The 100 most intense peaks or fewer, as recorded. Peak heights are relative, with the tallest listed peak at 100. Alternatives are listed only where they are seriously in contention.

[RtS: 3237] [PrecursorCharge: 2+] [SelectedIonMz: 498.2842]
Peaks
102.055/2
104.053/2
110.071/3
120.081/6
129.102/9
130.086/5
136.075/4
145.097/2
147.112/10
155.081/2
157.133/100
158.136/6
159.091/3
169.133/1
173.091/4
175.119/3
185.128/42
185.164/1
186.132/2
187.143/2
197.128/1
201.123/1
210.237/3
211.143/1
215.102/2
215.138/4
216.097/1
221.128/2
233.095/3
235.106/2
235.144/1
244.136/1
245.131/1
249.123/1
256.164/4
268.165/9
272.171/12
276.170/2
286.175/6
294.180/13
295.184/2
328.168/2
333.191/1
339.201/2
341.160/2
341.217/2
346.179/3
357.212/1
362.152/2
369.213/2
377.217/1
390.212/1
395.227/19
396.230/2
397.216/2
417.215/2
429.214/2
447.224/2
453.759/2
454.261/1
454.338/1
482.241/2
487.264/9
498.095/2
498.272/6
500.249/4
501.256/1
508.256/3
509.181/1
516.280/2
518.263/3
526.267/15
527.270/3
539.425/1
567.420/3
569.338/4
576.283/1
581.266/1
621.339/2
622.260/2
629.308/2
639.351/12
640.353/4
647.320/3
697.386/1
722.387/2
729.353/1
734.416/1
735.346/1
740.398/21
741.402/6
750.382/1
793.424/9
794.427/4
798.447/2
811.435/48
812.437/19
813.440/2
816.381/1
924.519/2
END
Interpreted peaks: 147.112 (y1+ +K), 294.180 (y2+ +F), 395.227 (y3+ +T), 526.267 (y4+ +M), 639.351 (y5+ +L), 740.398 (y6+ +T), 811.435 (y7+ +A), 924.519 (y8+ +L), 185.128 (b2+ +AL), 256.164 (b3+ +A), 357.212 (b4+ +T), 129.102 (y1-H2O+), 130.086 (y1-NH3+), 276.170 (y2-H2O+), 377.217 (y3-H2O+), 508.256 (y4-H2O+), 621.339 (y5-H2O+), 722.387 (y6-H2O+), 793.424 (y7-H2O+), 397.216 (y7-H2O++), 453.759 (y8-H2O++), 339.201 (b4-H2O+), 157.133 (a2+), 145.097 (internal AT-CO), 155.081 (internal AT-H2O), 173.091 (internal AT), 187.143 (internal TL-CO), 197.128 (internal TL-H2O), 215.138 (internal TL), 221.128 (internal TF-CO), 233.095 (internal MT), 245.131 (internal LM), 249.123 (internal TF), 268.165 (internal LAT-H2O), 286.175 (internal LAT), 328.168 (internal TLM-H2O), 346.179 (internal TLM), 417.215 (internal ATLM), 447.224 (internal TLMT), 104.053 (imm M), 120.081 (imm F), 158.136 (a2+ M+1), 186.132 (b2+ M+1), 295.184 (y2+ M+1), 396.230 (y3+ M+1), 454.261 (y8-H2O++ M+1), 527.270 (y4+ M+1), 640.353 (y5+ M+1), 741.402 (y6+ M+1), 794.427 (y7-H2O+ M+1), 812.437 (y7+ M+1), 813.440 (y7+ M+2)
Possible peptides:
1) ALATLMTFK [0.99]
Mods: none
Molecular formula: C46H78N10O12S
Calculated monoisotopic mass: 994.5521 Da
Mass error: +1.7 ppm
Matched intensity: 79%
Backbone bonds with an ion: 8 of 8
From protein: Glutamate dehydrogenase (LOC116298534, A0A6P8ICS6)
Neutral mass: 994.554 Da
Residues the ladder does not order: none

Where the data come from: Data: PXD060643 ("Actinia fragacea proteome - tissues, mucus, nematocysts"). This one is from Actinia fragacea. Experimental condition: material: nematocysts; extract: SDT buffer protein extract, trypsin digest. Digestion protease: trypsin. Acquisition instrument: Q Exactive HF.